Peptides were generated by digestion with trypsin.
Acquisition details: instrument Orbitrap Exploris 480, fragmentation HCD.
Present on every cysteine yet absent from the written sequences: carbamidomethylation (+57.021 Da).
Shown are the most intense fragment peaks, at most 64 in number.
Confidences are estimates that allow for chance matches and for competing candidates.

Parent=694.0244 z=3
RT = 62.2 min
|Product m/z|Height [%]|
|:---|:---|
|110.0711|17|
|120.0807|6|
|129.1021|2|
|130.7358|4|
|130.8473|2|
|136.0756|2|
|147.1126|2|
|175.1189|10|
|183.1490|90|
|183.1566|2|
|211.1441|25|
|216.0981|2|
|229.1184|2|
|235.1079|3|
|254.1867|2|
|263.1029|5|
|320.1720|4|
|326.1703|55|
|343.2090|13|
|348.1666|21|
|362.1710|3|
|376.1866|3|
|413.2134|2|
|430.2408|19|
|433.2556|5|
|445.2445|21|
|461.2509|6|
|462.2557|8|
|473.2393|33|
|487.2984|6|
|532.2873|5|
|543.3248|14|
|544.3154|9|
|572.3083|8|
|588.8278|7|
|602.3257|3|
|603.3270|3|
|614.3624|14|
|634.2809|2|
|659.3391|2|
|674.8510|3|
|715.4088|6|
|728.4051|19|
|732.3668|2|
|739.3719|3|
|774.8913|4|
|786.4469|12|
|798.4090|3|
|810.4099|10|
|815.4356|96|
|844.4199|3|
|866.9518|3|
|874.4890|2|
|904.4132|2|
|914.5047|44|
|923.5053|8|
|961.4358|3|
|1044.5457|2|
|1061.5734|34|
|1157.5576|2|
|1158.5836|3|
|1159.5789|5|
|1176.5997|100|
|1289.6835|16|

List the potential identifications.
[-17.0265]-QVHIAAEGDGPVHALDQALR (prob. 0.99)

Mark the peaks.
b(3) = 348.1666; imm(H) = 110.0711; y(7) = 786.4469; y(1) = 175.1189; y(16)++ = 810.4099; y(8) = 923.5053; y(8)++ = 462.2557; y(11)++ = 588.8278; b(4) = 461.2509; y(6) = 715.4088; y(4) = 487.2984; a(4) = 433.2556; b(5) = 532.2873; y(15)++ = 774.8913; a(3) = 320.1720; b(6) = 603.3270; b(10) = 961.4358; y(14)++ = 739.3719; y(5) = 602.3257; y(13)++ = 674.8510; y(17)++ = 866.9518; b(9) = 904.4132; b(12) = 1157.5576; b(7) = 732.3668

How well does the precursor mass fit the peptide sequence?
The theoretical m/z is 694.0239, which gives an error of +0.8 ppm.

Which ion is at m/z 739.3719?
It is y(14)++ at m/z 739.3719: the last 14 residues (EGDGPVHALDQALR), charge 2+.

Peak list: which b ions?
b3, b4, b5, b6, b7, b9, b10 and b12.

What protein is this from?
Citramalate synthase (GQ588_12945, A0A857DM06), residues 436 to 455.